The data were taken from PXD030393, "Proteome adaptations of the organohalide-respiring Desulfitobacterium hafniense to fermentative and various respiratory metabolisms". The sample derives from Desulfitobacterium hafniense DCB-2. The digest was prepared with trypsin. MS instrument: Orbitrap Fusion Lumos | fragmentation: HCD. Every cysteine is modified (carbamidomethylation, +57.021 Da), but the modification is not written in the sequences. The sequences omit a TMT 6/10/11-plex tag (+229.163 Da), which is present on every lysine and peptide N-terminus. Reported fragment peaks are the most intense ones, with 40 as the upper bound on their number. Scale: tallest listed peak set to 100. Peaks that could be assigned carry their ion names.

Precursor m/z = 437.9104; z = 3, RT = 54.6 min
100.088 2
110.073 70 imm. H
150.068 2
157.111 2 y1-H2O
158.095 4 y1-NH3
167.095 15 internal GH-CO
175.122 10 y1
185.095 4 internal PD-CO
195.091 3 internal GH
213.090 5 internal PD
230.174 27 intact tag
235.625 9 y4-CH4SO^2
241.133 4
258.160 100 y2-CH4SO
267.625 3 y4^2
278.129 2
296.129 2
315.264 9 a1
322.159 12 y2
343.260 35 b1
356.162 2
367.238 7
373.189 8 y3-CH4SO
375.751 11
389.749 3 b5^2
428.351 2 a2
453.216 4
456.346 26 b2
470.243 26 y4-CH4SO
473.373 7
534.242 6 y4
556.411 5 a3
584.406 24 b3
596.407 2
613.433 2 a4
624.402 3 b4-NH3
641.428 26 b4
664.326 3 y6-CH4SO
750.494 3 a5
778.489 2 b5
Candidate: ILQGHPDM[Oxidation]R (0.99)
Elemental formula: C53[13C]4H95N16[15N]O16S
Theoretical neutral mass: 1310.6968 Da
Intensity explained: 91%
Backbone bonds with an ion: 7 of 8
Taxon: Desulfitobacterium hafniense
Order not shown by the fragments: P6-D7